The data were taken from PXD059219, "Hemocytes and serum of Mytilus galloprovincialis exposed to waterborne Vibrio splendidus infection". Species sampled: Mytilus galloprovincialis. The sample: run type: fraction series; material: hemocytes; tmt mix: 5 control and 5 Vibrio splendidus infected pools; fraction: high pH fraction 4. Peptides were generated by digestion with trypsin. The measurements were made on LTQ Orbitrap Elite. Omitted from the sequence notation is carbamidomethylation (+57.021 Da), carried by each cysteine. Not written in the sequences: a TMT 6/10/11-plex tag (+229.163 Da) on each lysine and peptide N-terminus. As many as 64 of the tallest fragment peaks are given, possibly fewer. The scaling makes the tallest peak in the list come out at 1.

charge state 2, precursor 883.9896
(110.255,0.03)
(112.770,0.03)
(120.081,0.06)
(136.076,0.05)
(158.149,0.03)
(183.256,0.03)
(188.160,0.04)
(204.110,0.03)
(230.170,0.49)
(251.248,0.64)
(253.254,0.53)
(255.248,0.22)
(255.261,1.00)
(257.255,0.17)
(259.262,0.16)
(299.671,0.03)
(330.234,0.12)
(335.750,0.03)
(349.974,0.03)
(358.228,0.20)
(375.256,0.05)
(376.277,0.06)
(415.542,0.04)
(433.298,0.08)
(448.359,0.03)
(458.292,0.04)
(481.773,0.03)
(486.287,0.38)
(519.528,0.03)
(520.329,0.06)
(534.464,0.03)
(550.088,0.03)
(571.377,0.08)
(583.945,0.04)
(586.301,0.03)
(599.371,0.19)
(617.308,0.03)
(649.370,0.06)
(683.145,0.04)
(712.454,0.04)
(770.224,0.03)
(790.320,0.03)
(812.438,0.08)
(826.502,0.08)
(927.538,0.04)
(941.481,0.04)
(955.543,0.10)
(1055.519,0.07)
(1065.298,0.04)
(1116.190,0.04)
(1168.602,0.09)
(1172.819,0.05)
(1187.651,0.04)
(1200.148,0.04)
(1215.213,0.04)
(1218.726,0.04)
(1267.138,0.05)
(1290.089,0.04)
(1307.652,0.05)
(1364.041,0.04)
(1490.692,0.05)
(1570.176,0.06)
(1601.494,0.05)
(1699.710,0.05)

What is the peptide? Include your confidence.
QQIINEYESGK
Confidence: confident

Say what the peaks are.
- immonium Y, 136.076
- intact tag, 230.170
- a1, 330.234
- b1, 358.228
- y1, 376.277
- y2, 433.298
- a2, 458.292
- b2, 486.287
- y3, 520.329
- a3, 571.377
- b3, 599.371
- y4, 649.370
- b4, 712.454
- y5, 812.438
- b5, 826.502
- y6, 941.481
- b6, 955.543
- y7, 1055.519
- y8, 1168.602

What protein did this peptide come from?
Putative transcription factor (MGAL_10B005941, A0A8B6G567), residues 103 to 113.

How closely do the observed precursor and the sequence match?
The deviation from the calculated m/z of 883.9881 is +1.7 ppm.

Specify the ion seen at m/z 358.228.
m/z 358.228 is assigned as b1, that is, the first residue (Q), charge 1+.